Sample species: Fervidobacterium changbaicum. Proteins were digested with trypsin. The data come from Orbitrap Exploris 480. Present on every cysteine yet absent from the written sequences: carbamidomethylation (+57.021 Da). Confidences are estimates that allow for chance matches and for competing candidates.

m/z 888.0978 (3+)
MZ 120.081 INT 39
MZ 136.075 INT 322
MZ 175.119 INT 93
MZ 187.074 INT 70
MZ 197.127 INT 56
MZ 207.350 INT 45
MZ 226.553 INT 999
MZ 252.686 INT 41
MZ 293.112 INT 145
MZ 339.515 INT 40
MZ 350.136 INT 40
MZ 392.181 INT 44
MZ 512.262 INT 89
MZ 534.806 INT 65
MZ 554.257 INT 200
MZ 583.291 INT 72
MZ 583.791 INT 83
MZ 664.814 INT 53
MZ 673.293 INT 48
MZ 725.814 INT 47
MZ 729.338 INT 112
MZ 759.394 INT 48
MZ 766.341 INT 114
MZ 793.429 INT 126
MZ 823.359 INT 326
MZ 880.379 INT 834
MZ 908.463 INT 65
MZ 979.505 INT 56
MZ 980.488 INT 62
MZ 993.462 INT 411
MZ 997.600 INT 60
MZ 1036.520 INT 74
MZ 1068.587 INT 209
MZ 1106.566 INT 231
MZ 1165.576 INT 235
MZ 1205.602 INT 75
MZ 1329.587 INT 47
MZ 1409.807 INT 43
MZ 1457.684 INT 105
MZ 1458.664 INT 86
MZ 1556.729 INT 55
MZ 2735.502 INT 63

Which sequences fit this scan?
GVAHFPAIDAGEYEVIIGGPDSYER
Confidence: 99%

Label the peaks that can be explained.
120.081 -> immonium F | 136.075 -> immonium Y | 175.119 -> y1 | 293.112 -> int. EY | 350.136 -> int. GEY | 392.181 -> int. YEV | 512.262 -> b5 | 554.257 -> y4 | 583.291 -> b12^2 | 583.791 -> b12^2+i | 664.814 -> b13^2 | 729.338 -> b14^2 | 766.341 -> y6 | 793.429 -> b8 | 823.359 -> y7 | 880.379 -> y8 | 908.463 -> b9 | 979.505 -> b10 | 993.462 -> y9 | 1036.520 -> b11 | 1106.566 -> y10 | 1165.576 -> b12 | 1205.602 -> y11 | 1457.684 -> b14 | 1556.729 -> b15

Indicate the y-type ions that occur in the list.
y1, y4, y6, y7, y8, y9, y10 and y11.